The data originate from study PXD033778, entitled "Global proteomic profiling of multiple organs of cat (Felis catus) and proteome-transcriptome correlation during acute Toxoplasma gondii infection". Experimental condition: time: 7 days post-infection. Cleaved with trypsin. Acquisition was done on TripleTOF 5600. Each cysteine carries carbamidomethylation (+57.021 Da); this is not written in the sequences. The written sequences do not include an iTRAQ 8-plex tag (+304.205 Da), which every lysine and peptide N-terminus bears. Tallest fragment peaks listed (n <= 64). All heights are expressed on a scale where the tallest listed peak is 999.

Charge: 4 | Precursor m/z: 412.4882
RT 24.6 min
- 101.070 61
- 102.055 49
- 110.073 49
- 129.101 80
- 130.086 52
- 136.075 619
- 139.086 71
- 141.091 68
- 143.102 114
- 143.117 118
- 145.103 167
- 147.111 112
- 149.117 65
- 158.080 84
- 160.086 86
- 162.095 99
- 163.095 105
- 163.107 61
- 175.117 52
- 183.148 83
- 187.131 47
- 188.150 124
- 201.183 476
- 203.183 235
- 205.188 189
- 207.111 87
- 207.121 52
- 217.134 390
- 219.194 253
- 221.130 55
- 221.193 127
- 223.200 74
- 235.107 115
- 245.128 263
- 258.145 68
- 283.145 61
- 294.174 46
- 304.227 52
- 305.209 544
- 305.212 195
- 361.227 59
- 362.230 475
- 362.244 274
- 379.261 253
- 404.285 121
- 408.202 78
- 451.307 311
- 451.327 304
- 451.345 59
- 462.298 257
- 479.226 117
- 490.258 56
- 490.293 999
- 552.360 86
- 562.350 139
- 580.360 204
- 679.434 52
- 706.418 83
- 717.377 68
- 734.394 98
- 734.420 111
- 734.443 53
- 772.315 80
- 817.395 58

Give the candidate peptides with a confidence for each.
GQPFYAVEK, secure, 99%

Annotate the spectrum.
101.070 -> immonium Q; 102.055 -> immonium E; 136.075 -> immonium Y; 305.212 -> whole tag; 362.230 -> b1; 462.298 -> a2; 479.226 -> PFYA internal; 490.293 -> b2; 562.350 -> y2-18; 580.360 -> y2; 679.434 -> y3; 706.418 -> a4; 717.377 -> b4-17; 734.420 -> b4

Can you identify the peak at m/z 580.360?
Ion: y2. m/z: 580.360. Corresponds to the last 2 residues (EK), charge 1+.

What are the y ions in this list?
y2 and y3.

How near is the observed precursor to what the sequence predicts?
The error is -3.2 ppm relative to the theoretical m/z of 412.4895.

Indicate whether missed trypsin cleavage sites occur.
There are none.